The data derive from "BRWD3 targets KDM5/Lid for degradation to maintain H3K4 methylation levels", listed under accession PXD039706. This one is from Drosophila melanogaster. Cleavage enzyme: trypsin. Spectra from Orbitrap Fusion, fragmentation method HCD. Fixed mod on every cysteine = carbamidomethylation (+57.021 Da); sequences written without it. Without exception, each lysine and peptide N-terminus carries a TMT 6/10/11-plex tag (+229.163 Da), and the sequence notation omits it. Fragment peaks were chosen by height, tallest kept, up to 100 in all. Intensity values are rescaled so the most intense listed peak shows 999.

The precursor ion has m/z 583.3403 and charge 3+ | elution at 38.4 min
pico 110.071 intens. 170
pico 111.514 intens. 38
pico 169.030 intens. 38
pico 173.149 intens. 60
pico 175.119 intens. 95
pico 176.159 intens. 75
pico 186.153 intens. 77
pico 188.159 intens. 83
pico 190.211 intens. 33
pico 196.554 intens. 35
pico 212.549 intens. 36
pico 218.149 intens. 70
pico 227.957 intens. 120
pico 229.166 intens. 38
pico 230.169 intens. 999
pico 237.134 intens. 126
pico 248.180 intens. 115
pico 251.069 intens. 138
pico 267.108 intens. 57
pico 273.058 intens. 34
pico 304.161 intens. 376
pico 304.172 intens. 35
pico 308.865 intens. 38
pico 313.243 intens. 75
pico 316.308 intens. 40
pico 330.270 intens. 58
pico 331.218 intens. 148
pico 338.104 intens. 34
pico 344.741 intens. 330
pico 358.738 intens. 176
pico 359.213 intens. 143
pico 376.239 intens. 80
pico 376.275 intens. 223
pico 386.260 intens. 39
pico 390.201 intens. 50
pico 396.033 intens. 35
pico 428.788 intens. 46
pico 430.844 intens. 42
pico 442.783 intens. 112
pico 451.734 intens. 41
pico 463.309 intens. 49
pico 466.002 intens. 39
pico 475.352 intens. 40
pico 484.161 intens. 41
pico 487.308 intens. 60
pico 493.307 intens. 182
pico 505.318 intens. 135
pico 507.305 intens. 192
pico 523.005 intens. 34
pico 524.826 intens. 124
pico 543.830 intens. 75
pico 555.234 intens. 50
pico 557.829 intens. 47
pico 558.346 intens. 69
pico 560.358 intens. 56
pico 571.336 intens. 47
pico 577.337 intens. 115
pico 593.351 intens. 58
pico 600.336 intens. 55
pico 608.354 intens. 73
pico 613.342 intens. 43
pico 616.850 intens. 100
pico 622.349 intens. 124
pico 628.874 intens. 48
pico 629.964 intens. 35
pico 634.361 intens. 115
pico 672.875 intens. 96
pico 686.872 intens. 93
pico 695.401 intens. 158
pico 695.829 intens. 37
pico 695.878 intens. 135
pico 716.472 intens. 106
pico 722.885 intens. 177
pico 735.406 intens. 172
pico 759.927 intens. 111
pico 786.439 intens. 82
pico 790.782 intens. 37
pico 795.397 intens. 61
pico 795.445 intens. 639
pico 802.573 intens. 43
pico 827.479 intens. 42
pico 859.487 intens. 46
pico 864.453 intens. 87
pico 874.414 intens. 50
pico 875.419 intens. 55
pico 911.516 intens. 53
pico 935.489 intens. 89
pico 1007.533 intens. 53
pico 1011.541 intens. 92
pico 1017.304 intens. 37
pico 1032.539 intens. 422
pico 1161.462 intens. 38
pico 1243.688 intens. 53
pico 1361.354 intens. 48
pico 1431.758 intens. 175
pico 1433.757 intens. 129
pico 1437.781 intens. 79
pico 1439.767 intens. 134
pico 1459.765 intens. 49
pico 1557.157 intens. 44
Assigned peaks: 376.275: y1+ +K, 505.318: y2+ +E, 634.361: y3+ +E, 735.406: y4+ +T, 864.453: y5+ +E, 935.489: y6+ +A, 1032.539: y7+ +P, 695.401: y8++ +K, 359.213: b1+ +E, 716.472: b2+ +K, 358.738: b2++, 442.783: b4++ +PA, 507.305: b5++ +E, 557.829: b6++ +T, 1243.688: b7+ +E, 622.349: b7++, 686.872: b8++ +E, 487.308: y2-H2O+, 613.342: b7-H2O++, 331.218: a1+, 577.337: precursor-H2O+++, 230.169: cleaved tag
Top hit: EKPAETEEK [secure]
PTMs: only the fixed ones | Elemental formula: C68[13C]12H133N14[15N]3O25 | Theoretical neutral mass: 1746.9972 Da | Intensity explained: 37% | Residues whose order the peaks leave open: none